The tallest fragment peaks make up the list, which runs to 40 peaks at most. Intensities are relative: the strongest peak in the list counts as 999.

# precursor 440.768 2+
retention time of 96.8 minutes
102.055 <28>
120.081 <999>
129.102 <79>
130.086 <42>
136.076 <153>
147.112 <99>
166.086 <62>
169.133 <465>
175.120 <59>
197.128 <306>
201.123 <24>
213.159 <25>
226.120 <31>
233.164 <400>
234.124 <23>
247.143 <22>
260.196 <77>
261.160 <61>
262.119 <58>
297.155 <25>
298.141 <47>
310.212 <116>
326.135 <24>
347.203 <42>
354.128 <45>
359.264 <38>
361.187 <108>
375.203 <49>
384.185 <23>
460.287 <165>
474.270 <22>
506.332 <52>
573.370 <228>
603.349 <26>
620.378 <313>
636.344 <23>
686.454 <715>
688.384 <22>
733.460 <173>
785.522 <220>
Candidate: FLNFVIK (0.70); FLNFVLK (0.25)
Leucine and isoleucine cannot be told apart here.
Ions assigned under the best match: Imm-F at 120.081; a2 at 233.164; y5 at 620.378; y6 at 733.460; internal NFV at 361.187; y1 at 147.112; y1-H2O at 129.102; y2 at 260.196; b2 at 261.160; internal NF at 262.119; y4 at 506.332; b3 at 375.203; a3 at 347.203; y1-NH3 at 130.086; y3 at 359.264; y5-NH3 at 603.349; internal VI at 213.159; internal NF-CO at 234.124; internal LNFV at 474.270; internal FV at 247.143

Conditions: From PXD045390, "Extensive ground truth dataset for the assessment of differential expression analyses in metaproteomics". Protease: trypsin. Measured on Orbitrap Exploris 480 (HCD).